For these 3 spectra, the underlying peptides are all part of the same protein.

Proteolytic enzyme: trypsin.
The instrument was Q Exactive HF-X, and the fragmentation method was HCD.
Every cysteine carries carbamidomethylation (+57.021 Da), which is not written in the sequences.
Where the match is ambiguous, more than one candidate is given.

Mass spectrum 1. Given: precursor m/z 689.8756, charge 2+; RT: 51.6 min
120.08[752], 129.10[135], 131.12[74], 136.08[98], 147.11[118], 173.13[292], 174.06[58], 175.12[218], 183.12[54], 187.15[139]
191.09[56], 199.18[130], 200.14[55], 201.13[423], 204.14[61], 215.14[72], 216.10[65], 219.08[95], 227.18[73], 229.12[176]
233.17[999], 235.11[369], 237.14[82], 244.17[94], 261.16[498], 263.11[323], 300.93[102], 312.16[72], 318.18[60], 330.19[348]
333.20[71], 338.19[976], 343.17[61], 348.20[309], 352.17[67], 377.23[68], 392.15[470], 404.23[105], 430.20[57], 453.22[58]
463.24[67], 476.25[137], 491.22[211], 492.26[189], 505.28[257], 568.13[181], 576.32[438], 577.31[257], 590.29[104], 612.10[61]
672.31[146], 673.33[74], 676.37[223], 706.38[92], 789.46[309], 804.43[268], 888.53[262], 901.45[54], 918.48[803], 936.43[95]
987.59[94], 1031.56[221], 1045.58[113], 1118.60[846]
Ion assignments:
mz,ion
120.08,imm(F)
129.10,y1-H2O
147.11,y1
204.14,y2
235.11,a2
263.11,b2
318.18,y3
392.15,b3
476.25,y5
491.22,b4
577.31,y6
590.29,b5
676.37,y7
789.46,y8
888.53,y9
987.59,y10
Putative peptide: DFEVVIVTGTNGK (confidence 99%)

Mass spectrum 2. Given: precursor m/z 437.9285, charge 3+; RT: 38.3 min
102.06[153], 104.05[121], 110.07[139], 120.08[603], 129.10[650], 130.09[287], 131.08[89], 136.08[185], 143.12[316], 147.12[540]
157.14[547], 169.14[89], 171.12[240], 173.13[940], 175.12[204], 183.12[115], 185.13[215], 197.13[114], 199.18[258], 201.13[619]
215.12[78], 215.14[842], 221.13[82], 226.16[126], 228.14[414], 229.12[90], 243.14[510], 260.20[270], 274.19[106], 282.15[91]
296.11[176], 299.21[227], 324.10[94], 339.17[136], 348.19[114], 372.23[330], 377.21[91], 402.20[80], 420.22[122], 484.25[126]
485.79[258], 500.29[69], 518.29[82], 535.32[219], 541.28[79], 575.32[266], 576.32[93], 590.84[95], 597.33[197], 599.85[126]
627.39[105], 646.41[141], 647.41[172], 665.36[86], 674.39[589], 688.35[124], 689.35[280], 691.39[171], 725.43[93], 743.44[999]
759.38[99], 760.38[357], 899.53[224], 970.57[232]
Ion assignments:
mz,ion
102.06,imm(E)
129.10,y1-H2O
130.09,y1-NH3
147.12,y1
215.14,a2
228.14,int VAG
243.14,b2
260.20,y2
372.23,y6 2+
484.25,int PKEE
485.79,y9 2+
518.29,y4
535.32,y10 2+
590.84,y11-H2O 2+
597.33,int PKEEL
599.85,y11 2+
725.43,y6-H2O
743.44,y6
899.53,y8
970.57,y9
Putative peptide: LEVAGVPKEELK (confidence 99%)

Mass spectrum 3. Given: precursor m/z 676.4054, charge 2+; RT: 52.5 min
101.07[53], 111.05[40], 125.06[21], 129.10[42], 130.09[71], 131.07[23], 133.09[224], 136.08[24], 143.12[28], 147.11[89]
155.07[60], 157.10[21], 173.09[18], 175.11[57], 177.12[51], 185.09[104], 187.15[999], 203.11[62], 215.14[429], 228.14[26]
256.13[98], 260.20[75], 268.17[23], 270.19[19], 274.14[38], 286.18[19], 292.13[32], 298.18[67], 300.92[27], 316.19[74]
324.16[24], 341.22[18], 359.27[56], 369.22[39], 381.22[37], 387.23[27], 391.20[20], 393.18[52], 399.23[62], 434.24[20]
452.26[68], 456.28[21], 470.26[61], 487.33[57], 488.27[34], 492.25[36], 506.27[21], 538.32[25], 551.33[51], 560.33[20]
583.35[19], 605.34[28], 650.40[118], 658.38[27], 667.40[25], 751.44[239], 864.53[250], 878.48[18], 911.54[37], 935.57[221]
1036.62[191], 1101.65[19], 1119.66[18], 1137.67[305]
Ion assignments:
mz,ion
101.07,imm(Q)
129.10,y1-H2O
130.09,y1-NH3
136.08,imm(Y)
147.11,y1
173.09,int TA
175.11,int TT-CO
185.09,int TT-H2O
187.15,a2
203.11,int TT
215.14,b2
228.14,int QV
256.13,int TTA-H2O
260.20,y2
268.17,int TAL-H2O
274.14,int TTA
286.18,int TAL
292.13,int YQ
298.18,b3-H2O
316.19,b3
341.22,int QVL
359.27,y3
387.23,int LTTA
391.20,int YQV
393.18,int TYQ
399.23,b4-H2O
487.33,y4
492.25,int TYQV
506.27,int LTYQ
560.33,y10-H2O 2+
583.35,b6-H2O
650.40,y5
667.40,p-H2O 2+
751.44,y6
864.53,y7
935.57,y8
1036.62,y9
1119.66,y10-H2O
1137.67,y10
Putative peptide: TLTTALTYQVLK (confidence 99%)

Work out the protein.
Lipid II isoglutaminyl synthase (glutamine-hydrolyzing) subunit MurT (murT, A0A5F0MXP9, Carnobacterium divergens).

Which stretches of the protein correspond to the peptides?
DFEVVIVTGTNGK (48-60), TLTTALTYQVLK (61-72), LEVAGVPKEELK (392-403).

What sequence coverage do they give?
Covered: 37 of 449 residues = 8%.